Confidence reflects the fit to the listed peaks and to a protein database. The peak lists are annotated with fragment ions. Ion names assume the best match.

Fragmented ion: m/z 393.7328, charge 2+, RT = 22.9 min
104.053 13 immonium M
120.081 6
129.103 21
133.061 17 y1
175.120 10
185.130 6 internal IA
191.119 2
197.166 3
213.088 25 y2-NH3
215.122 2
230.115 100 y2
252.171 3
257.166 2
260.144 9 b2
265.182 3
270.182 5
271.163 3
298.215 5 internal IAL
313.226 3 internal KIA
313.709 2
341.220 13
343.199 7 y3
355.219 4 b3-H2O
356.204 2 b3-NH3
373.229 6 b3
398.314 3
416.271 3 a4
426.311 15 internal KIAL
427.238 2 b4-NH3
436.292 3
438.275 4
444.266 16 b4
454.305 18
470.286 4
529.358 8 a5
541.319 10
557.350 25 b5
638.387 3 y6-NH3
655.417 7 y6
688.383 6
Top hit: MKIALPN
Est. probability: 99%
Formula: C35H63N9O9S; Theoretical neutral mass: 785.4469 Da; Precursor error: +5.2 ppm; Explained intensity: 69%; Observed mass: 785.451 Da; Cleavage: one end was not made by the enzyme; Residues the ladder does not order: none

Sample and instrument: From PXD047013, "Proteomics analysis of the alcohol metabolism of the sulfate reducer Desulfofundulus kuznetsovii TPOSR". Species: Desulfofundulus sp. TPOSR. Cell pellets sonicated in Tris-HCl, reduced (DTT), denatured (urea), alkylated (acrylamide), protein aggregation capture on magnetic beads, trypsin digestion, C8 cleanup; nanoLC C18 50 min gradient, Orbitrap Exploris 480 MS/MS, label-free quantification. Conditions of this sample: strain: TPOSR (DSM 110707); genome: GCF_011393055.1; material: cells; time: mid-exponential phase. The proteins were cleaved with trypsin. Which instrument and fragmentation? Orbitrap Exploris 480 and HCD.